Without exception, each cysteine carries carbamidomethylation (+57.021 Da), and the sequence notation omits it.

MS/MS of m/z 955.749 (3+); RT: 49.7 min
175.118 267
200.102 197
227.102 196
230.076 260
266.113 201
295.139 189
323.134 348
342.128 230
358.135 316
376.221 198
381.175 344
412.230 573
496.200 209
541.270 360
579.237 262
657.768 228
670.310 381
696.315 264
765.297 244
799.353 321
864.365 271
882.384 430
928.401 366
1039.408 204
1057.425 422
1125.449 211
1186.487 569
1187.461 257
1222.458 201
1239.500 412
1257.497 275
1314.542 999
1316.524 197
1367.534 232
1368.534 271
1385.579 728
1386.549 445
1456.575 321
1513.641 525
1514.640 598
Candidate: EGPGPEDTVQDNLGAAGAEEEQ[+0.9840]EEHQK
Conf.: 0.99
Calculated mass: 2864.2220 Da
Matched intensity: 76%
From protein: Lymphocyte-specific protein 1 (LSP1, P33241)
Residues: 143-169
Protein's organism: Homo sapiens
Residues the ladder does not order: E1-V9, Q10-D11, G14-A15, G17-A18, H25-K27
Assignments:
  200.102 internal GAA
  227.102 internal PE
  230.076 internal DN
  266.113 b3-H2O
  323.134 b4-H2O
  342.128 internal PED
  358.135 internal QDN
  381.175 internal PGPE
  412.230 y3
  496.200 internal PGPED
  541.270 y4
  657.768 y11(2+)
  670.310 y5
  765.297 b8-H2O
  799.353 y6
  864.365 b9-H2O
  882.384 b9
  928.401 y7
  1057.425 y8
  1125.449 b11
  1186.487 y9
  1239.500 b12
  1314.542 y11
  1368.534 y12-NH3
  1385.579 y12
  1513.641 y14
  1514.640 y14+i

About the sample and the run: Sample origin: Homo sapiens. Sample details: clinical group: histologically normal; time: adult; material: B cells; extract: basic reversed-phase peptide fractionation; method: basic reversed-phase fractionation, LTQ Orbitrap Elite; fraction: 11. Enzyme used for proteolysis: trypsin. Fragment ions were generated by HCD.